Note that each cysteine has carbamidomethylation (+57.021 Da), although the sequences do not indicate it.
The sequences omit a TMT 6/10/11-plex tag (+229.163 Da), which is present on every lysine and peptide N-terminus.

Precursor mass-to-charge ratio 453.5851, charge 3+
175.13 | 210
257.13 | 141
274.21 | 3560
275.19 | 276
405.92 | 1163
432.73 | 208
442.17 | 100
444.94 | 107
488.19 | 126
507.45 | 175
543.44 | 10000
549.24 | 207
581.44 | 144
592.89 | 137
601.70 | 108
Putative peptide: RLVPDCDVR, probability 90%
Calculated mass: 1357.7339 Da
Precursor mass error: -0.3 ppm
Share of listed intensity explained: 91%
Bonds covered: 3 of 8
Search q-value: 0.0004
Source protein: Hexokinase-2 (Hk2, O08528)
Location: 433-441
Neutral mass: 1357.733 Da
Marked peaks:
- 175.13: y1+
- 274.21: y2+
- 405.92: b5++
- 543.44: b7++
- 549.24: y4+

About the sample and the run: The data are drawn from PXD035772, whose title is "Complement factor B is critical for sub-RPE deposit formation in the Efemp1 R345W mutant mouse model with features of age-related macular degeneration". Species of origin: Mus musculus. Digestion: trypsin. Acquisition: CID on Orbitrap Fusion Lumos. Fragment masses are of low resolution, good to about 0.5 m/z.